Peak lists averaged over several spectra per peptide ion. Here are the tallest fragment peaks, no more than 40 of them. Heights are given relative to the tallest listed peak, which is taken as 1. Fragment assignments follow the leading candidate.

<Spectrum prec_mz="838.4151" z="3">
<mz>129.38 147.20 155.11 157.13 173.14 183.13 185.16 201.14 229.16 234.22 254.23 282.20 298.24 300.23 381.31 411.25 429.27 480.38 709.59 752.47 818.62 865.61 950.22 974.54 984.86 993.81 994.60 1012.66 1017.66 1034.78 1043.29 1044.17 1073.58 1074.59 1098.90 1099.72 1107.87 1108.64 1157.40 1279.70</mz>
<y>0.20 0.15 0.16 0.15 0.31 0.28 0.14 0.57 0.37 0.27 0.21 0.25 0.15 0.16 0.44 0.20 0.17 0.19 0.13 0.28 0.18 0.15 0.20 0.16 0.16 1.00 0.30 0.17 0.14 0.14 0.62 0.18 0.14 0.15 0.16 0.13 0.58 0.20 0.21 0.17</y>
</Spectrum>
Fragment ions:
- y1, 147.20
- a2, 173.14
- b2-H2O, 183.13
- b2, 201.14
- y2, 234.22
- b3-H2O, 282.20
- b3, 300.23
- y3, 381.31
- b4-H2O, 411.25
- b4, 429.27
- y4, 480.38
- y12 2+, 709.59
- y7, 752.47
- y8, 865.61
- y16 2+, 950.22
- y17 2+, 993.81
- y9, 1012.66
- b18 2+, 1017.66
- y18 2+, 1043.29
- y19 2+, 1107.87
- y20 2+, 1157.40
Likeliest peptide: EAVEVSNNRPFEEFLNSAVFSK - 99%
Molecular formula: C112H169N29O37
Calculated monoisotopic mass: 2512.2234 Da
Explained intensity: 65%
Order taken from the database: E1-A2, N7-P10, F11-E13, N16-A18

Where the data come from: The material is from Zea mays. Fragmented using HCD. Fragment masses are of low resolution, good to about 0.5 m/z.